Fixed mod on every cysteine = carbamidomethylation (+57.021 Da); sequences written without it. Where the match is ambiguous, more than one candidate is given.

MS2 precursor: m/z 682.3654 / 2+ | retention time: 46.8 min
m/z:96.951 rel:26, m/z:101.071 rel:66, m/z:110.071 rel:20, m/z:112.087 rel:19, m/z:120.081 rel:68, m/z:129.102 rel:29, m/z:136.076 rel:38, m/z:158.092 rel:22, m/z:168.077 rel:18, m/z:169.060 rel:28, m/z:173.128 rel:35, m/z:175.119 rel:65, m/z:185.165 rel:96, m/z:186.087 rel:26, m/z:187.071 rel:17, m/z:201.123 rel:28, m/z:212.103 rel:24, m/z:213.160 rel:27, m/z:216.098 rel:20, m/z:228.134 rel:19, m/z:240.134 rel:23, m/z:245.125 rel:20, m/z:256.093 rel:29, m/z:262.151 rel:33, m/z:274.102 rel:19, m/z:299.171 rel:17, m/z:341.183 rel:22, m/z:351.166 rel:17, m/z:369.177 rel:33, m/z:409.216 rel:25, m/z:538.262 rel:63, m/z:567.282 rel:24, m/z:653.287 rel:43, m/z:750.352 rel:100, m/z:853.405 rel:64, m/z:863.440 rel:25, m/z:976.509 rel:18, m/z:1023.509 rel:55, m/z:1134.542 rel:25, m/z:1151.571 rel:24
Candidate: IVQGLSIDEFSR
Posterior probability: 0.99
PTMs: none
Chemical formula: C60H98N16O20
Precursor error: +1.4 ppm
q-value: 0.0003
Neutral mass: 1362.716 Da
Order not fixed by the main ion series: I1-V2, G4-L5, S6-I7
Annotated peaks: [(101.07, "imm Q"), (112.09, "imm R-NH3"), (120.08, "imm F"), (158.09, "y1-NH3"), (173.13, "internal-LS-CO"), (175.12, "y1"), (185.17, "a2"), (186.09, "internal-QG"), (201.12, "internal-LS"), (213.16, "b2"), (228.13, "internal-VQ"), (245.13, "y2-NH3"), (262.15, "y2"), (299.17, "internal-QGL"), (409.22, "y3"), (538.26, "y4"), (567.28, "y10-H2O++"), (653.29, "y5"), (853.41, "y7"), (1023.51, "y9"), (1134.54, "y10-NH3"), (1151.57, "y10")]

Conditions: The protein sample was treated with trypsin for digestion. The data were collected using HCD fragmentation.